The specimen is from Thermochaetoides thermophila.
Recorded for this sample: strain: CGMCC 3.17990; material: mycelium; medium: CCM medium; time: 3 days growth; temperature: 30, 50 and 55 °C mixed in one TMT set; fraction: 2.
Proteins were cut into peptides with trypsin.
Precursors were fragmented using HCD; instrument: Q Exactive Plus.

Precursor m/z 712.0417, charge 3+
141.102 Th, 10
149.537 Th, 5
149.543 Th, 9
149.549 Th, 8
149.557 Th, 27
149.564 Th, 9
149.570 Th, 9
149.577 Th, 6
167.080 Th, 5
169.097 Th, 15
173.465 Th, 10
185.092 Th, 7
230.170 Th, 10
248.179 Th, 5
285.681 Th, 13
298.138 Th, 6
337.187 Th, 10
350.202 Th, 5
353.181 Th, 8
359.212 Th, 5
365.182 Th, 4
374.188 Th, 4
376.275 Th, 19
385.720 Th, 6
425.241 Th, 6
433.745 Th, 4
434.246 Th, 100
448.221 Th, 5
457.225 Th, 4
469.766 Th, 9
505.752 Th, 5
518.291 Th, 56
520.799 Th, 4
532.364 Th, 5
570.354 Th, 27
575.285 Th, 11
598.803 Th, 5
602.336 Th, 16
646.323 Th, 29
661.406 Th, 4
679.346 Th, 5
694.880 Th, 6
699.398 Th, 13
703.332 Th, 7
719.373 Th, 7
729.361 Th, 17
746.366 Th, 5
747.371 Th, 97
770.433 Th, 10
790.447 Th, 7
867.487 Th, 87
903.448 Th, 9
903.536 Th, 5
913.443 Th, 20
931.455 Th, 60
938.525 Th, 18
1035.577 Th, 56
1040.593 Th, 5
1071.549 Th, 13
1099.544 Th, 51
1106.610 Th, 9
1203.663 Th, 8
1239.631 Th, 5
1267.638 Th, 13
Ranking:
1. (+229.16)-ESEATPSPAPAPAEH(+57.02)K(+229.16) (prob. 0.90)
Modified residues: a TMT 6/10/11-plex tag on the N-terminus, carbamidomethylation on H15 and a TMT 6/10/11-plex tag on K16 | Monoisotopic mass: 2133.1108 Da | Species: Chaetomium thermophilum | Residues whose order the peaks leave open: S2-E3, P6-S7
Annotation:
- 141.102: int PA-CO
- 167.080: int PS-H2O
- 169.097: int PA
- 185.092: int PS
- 230.170: whole tag
- 285.681: y2 2+
- 298.138: int PAE
- 337.187: int PAPA
- 350.202: y3 2+
- 353.181: int PSPA
- 359.212: b1
- 376.275: y1
- 385.720: y4 2+
- 425.241: y5-H2O 2+
- 434.246: y5 2+
- 469.766: y6 2+
- 518.291: y7 2+
- 570.354: y2
- 575.285: b3
- 602.336: y9 2+
- 646.323: b4
- 699.398: y3
- 719.373: a5
- 729.361: b5-H2O
- 747.371: b5
- 770.433: y4
- 867.487: y5
- 913.443: b7-H2O
- 931.455: b7
- 938.525: y6
- 1035.577: y7
- 1071.549: a9
- 1099.544: b9
- 1106.610: y8
- 1203.663: y9
- 1239.631: a11
- 1267.638: b11